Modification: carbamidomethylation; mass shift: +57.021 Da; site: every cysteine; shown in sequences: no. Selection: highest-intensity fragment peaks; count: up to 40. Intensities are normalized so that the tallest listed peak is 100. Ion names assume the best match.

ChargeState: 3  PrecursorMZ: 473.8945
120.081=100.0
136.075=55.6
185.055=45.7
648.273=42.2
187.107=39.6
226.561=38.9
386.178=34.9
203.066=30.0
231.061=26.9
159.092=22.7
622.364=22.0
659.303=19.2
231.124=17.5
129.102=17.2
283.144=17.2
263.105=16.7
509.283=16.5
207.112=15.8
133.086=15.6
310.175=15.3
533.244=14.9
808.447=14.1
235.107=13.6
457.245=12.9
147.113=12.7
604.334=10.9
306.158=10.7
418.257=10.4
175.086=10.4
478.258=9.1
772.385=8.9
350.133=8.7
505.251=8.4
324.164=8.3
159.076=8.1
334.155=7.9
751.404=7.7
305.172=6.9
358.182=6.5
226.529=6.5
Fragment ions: Imm-F = 120.081, Imm-Y = 136.075, Imm-W = 159.092, y2 = 187.107, a2 = 203.066, internal-AY-CO = 207.112, b2 = 231.061, internal-AY = 235.107, y3-H2O = 306.158, y3 = 324.164, internal-FW = 334.155, internal-DAY = 350.133, y8++ = 478.258, y5 = 509.283, y6 = 622.364, y7 = 808.447
Best hit: DDAYFWLGKHPA (very high)
Modified residues: none
Formula: C68H90N16O18
Error: -0.2 ppm
Explained intensity: 50%
Cleavages seen: 7 of 11
Protein: DUF4382 domain-containing protein (Ferpe_0803, H9UBM6)
Observed mass: 1418.662 Da

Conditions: Derived from Fervidobacterium pennivorans DSM 9078. Recorded for this sample: strain: DSM 9078; genome: CP003260. The digesting enzyme was trypsin. Spectra from Orbitrap Exploris 480.